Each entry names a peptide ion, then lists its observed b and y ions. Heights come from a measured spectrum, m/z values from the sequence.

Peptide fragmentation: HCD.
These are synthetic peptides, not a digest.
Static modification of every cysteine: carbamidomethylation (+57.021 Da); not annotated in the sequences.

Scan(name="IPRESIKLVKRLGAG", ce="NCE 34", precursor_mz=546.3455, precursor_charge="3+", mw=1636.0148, msms=[(147.076, 73, "y2"), (211.144, 117, "b2"), (301.193, 87, "y6^2"), (350.727, 146, "y7^2"), (407.269, 281, "y8^2"), (412.753, 177, "b7^2"), (469.295, 332, "b8^2"), (471.316, 99, "y9^2"), (473.283, 168, "y5"), (518.829, 88, "b9^2"), (583.320, 311, "b5"), (601.378, 859, "y6"), (696.404, 597, "b6"), (700.446, 999, "y7"), (762.473, 411, "y14^2"), (813.531, 715, "y8"), (824.499, 512, "b7"), (941.625, 73, "y9")])

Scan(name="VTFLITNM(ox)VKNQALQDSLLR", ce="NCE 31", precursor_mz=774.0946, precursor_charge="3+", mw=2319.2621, msms=[(175.119, 290, "y1"), (201.123, 589, "b2"), (288.203, 180, "y2"), (348.192, 440, "b3"), (401.287, 64, "y3"), (422.748, 53, "y7^2"), (461.276, 435, "b4"), (488.319, 515, "y4"), (574.360, 90, "b5"), (579.317, 22, "y10^2"), (603.346, 428, "y5"), (639.350, 63, "b11^2"), (643.365, 228, "y11^2"), (675.408, 32, "b6"), (692.899, 92, "y12^2"), (703.379, 96, "b12^2"), (731.405, 650, "y6"), (738.898, 73, "b13^2"), (766.417, 157, "y13^2"), (823.438, 281, "y14^2"), (844.489, 583, "y7"), (873.962, 999, "y15^2"), (915.526, 414, "y8"), (930.504, 849, "y16^2"), (936.486, 75, "b8"), (987.046, 411, "y17^2"), (1035.554, 42, "b9"), (1043.584, 236, "y9"), (1060.580, 462, "y18^2"), (1111.104, 78, "y19^2"), (1157.627, 323, "y10"), (1285.722, 162, "y11"), (1384.791, 63, "y12")])

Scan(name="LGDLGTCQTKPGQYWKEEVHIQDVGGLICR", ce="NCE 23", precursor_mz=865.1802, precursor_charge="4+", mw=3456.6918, msms=[(171.113, 96, "b2"), (175.119, 126, "y1"), (286.140, 583, "b3"), (399.224, 261, "b4"), (456.245, 306, "b5"), (456.247, 306, "y12^3"), (565.803, 152, "y10^2"), (618.339, 119, "y5"), (675.361, 416, "y6"), (683.867, 428, "y12^2"), (701.354, 146, "y17^3"), (760.364, 220, "b14^2"), (774.429, 230, "y7"), (776.707, 170, "b20^3"), (795.399, 524, "y20^3"), (812.909, 177, "y14^2"), (814.402, 315, "b21^3"), (838.097, 187, "y21^3"), (853.404, 260, "b15^2"), (871.780, 206, "y22^3"), (876.957, 216, "y15^2"), (889.456, 337, "y8"), (895.431, 430, "b23^3"), (928.453, 266, "b24^3"), (967.809, 370, "y24^3"), (1001.492, 311, "y25^3"), (1017.515, 338, "y9"), (1020.499, 999, "y26^3"), (1046.494, 416, "b18^2"), (1074.525, 166, "b10"), (1164.557, 219, "b20^2")])

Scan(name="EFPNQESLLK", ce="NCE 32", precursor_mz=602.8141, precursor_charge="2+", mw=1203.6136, msms=[(147.113, 143, "y1"), (260.197, 79, "y2"), (277.118, 67, "b2"), (359.211, 3, "y6^2"), (373.281, 29, "y3"), (374.171, 7, "b3"), (416.232, 6, "y7^2"), (460.313, 118, "y4"), (464.759, 999, "y8^2"), (538.293, 27, "y9^2"), (589.356, 102, "y5"), (616.273, 4, "b5"), (717.414, 145, "y6"), (831.457, 288, "y7"), (928.510, 487, "y8"), (1075.578, 3, "y9")])

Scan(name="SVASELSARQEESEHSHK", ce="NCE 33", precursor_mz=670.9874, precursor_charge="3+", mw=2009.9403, msms=[(187.108, 364, "b2"), (258.145, 60, "b3"), (284.172, 86, "y2"), (371.204, 56, "y3"), (712.829, 125, "y12^2"), (769.371, 125, "y13^2"), (833.893, 130, "y14^2"), (877.409, 360, "y15^2"), (912.927, 999, "y16^2")])

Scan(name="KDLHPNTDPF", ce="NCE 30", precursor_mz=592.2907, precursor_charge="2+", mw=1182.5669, msms=[(166.086, 15, "y1"), (244.129, 14, "b2"), (263.139, 999, "y2"), (353.188, 6, "b6^2"), (357.213, 24, "b3"), (378.166, 44, "y3"), (403.711, 14, "b7^2"), (461.225, 158, "b8^2"), (479.214, 6, "y4"), (494.272, 505, "b4"), (509.751, 60, "b9^2"), (591.325, 21, "b5"), (690.309, 145, "y6"), (705.368, 23, "b6"), (806.416, 37, "b7"), (827.368, 17, "y7"), (921.442, 499, "b8"), (940.452, 10, "y8"), (1018.495, 5, "b9"), (1055.479, 12, "y9")])

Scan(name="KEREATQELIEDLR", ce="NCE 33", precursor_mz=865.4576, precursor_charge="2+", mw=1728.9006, msms=[(175.119, 146, "y1"), (288.203, 999, "y2"), (403.230, 52, "y3"), (414.246, 44, "b3"), (486.741, 15, "b8^2"), (532.273, 16, "y4"), (543.283, 55, "b9^2"), (543.289, 55, "b4"), (599.825, 17, "b10^2"), (614.326, 8, "b5"), (645.357, 14, "y5"), (664.346, 12, "b11^2"), (715.373, 9, "b6"), (721.860, 35, "b12^2"), (736.889, 109, "y12^2"), (758.441, 43, "y6"), (801.410, 31, "y13^2"), (843.432, 54, "b7"), (887.483, 8, "y7"), (972.474, 44, "b8"), (1015.542, 10, "y8"), (1085.559, 23, "b9"), (1116.589, 23, "y9"), (1187.627, 36, "y10"), (1198.643, 14, "b10"), (1316.669, 23, "y11"), (1327.685, 19, "b11"), (1442.712, 190, "b12")])

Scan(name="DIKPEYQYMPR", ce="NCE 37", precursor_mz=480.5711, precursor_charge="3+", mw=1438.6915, msms=[(136.589, 6, "y2^2"), (175.119, 316, "y1"), (229.118, 58, "b2"), (272.172, 569, "y2"), (292.158, 15, "b5^2"), (357.213, 36, "b3"), (403.212, 334, "y3"), (454.266, 26, "b4"), (519.251, 9, "b8^2"), (542.250, 31, "y8^2"), (566.276, 999, "y4"), (583.309, 255, "b5"), (606.298, 21, "y9^2"), (694.334, 176, "y5"), (746.372, 61, "b6"), (857.397, 98, "y6"), (874.430, 24, "b7"), (986.440, 67, "y7"), (1083.493, 125, "y8")])

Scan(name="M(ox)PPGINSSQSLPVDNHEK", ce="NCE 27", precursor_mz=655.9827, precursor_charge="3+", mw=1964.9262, msms=[(147.113, 6, "y1"), (245.095, 56, "b2"), (413.214, 6, "y3"), (419.706, 364, "y7^2"), (476.248, 56, "y8^2"), (512.254, 46, "b5"), (519.764, 8, "y9^2"), (527.257, 39, "y4"), (626.297, 38, "b6"), (627.310, 6, "y11^2"), (642.284, 63, "y5"), (713.329, 44, "b7"), (727.847, 9, "y13^2"), (741.353, 49, "y6"), (800.361, 64, "b8"), (812.900, 20, "y15^2"), (838.405, 999, "y7"), (861.426, 239, "y16^2"), (909.953, 59, "y17^2"), (910.418, 35, "b17^2"), (928.419, 39, "b9"), (951.489, 55, "y8"), (1015.451, 120, "b10"), (1038.521, 90, "y9"), (1128.535, 54, "b11"), (1166.580, 10, "y10")])

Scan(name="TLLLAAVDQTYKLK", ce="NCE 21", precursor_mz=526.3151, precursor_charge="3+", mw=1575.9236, msms=[(147.113, 11, "y1"), (215.139, 231, "b2"), (260.197, 4, "y2"), (328.223, 73, "b3"), (388.292, 3, "y3"), (390.734, 4, "y6^2"), (441.307, 17, "b4"), (448.248, 5, "y7^2"), (497.782, 17, "y8^2"), (512.344, 4, "b5"), (533.301, 56, "y9^2"), (551.355, 5, "y4"), (568.819, 184, "y10^2"), (625.361, 283, "y11^2"), (681.903, 999, "y12^2"), (738.445, 34, "y13^2"), (780.461, 4, "y6"), (895.488, 11, "y7"), (1065.594, 5, "y9")])

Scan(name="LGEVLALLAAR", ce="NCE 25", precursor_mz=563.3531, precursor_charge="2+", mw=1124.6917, msms=[(171.113, 154, "b2"), (175.119, 37, "y1"), (246.156, 111, "y2"), (300.155, 459, "b3"), (317.193, 269, "y3"), (364.245, 13, "y7^2"), (399.224, 420, "b4"), (413.779, 13, "y8^2"), (430.277, 380, "y4"), (478.300, 35, "y9^2"), (506.811, 3, "y10^2"), (512.308, 203, "b5"), (543.361, 477, "y5"), (583.345, 205, "b6"), (614.398, 999, "y6"), (696.429, 139, "b7"), (727.482, 980, "y7"), (809.513, 61, "b8"), (826.551, 310, "y8"), (880.550, 32, "b9"), (951.587, 8, "b10"), (955.594, 74, "y9"), (1012.615, 182, "y10")])

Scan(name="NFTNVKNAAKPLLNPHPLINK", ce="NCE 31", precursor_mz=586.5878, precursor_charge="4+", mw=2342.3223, msms=[(131.081, 15, "y2^2"), (147.113, 186, "y1"), (244.166, 55, "y4^2"), (261.156, 252, "y2"), (262.119, 303, "b2"), (292.692, 57, "y5^2"), (361.221, 37, "y6^2"), (363.166, 74, "b3"), (374.240, 89, "y3"), (409.748, 161, "y7^2"), (419.256, 149, "y11^3"), (461.954, 29, "y12^3"), (466.769, 20, "y8^2"), (509.288, 36, "b14^3"), (523.311, 68, "y9^2"), (547.326, 38, "y15^3"), (576.278, 53, "b5"), (584.377, 721, "y5"), (587.325, 999, "b16^3"), (590.025, 108, "y16^3"), (623.047, 91, "y17^3"), (628.380, 631, "y11^2"), (657.371, 30, "b18^3"), (661.062, 176, "y18^3"), (692.427, 82, "y12^2"), (694.744, 727, "y19^3"), (695.065, 896, "b19^3"), (704.373, 36, "b6"), (721.436, 36, "y6"), (727.946, 40, "y13^2"), (733.080, 48, "b20^3"), (743.767, 91, "y20^3"), (818.488, 178, "y7"), (820.486, 119, "y15^2"), (884.533, 61, "y16^2"), (889.453, 41, "b8"), (932.531, 65, "y8"), (960.490, 50, "b9"), (1045.615, 52, "y9"), (1255.752, 60, "y11")])

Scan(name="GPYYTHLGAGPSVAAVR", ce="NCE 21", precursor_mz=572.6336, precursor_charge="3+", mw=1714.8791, msms=[(155.081, 312, "b2"), (175.119, 24, "y1"), (208.634, 6, "y4^2"), (258.169, 25, "y5^2"), (274.187, 28, "y2"), (318.145, 195, "b3"), (345.224, 124, "y3"), (350.211, 615, "y7^2"), (360.161, 13, "b6^2"), (378.722, 252, "y8^2"), (414.240, 31, "y9^2"), (416.262, 391, "y4"), (416.703, 49, "b7^2"), (442.751, 42, "y10^2"), (445.214, 41, "b8^2"), (480.732, 116, "b9^2"), (481.208, 62, "b4"), (499.293, 84, "y11^2"), (509.243, 194, "b10^2"), (515.330, 145, "y5"), (557.769, 81, "b11^2"), (567.823, 124, "y12^2"), (582.256, 15, "b5"), (601.285, 148, "b12^2"), (602.362, 173, "y6"), (618.346, 419, "y13^2"), (650.820, 114, "b13^2"), (686.338, 61, "b14^2"), (699.415, 217, "y7"), (699.878, 797, "y14^2"), (719.315, 51, "b6"), (721.857, 19, "b15^2"), (756.436, 133, "y8"), (771.391, 7, "b16^2"), (781.410, 999, "y15^2"), (827.473, 36, "y9"), (832.399, 37, "b7"), (884.495, 99, "y10"), (889.420, 28, "b8"), (960.457, 139, "b9"), (997.579, 22, "y11"), (1017.479, 218, "b10"), (1201.564, 13, "b12")])

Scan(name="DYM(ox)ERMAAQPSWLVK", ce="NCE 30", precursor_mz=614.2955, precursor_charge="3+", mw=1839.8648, msms=[(147.113, 400, "y1"), (246.181, 105, "y2"), (279.098, 98, "b2"), (356.142, 81, "b5^2"), (359.265, 65, "y3"), (365.218, 270, "y6^2"), (421.662, 49, "b6^2"), (426.133, 50, "b3"), (457.181, 102, "b7^2"), (492.699, 137, "b8^2"), (500.285, 24, "y9^2"), (545.345, 44, "y4"), (556.729, 33, "b9^2"), (632.377, 107, "y5"), (643.856, 58, "y11^2"), (708.377, 128, "y12^2"), (711.277, 103, "b5"), (729.429, 999, "y6"), (781.895, 338, "y13^2"), (842.317, 81, "b6"), (857.488, 55, "y7"), (913.354, 138, "b7"), (928.525, 64, "y8"), (984.391, 239, "b8"), (1112.450, 79, "b9")])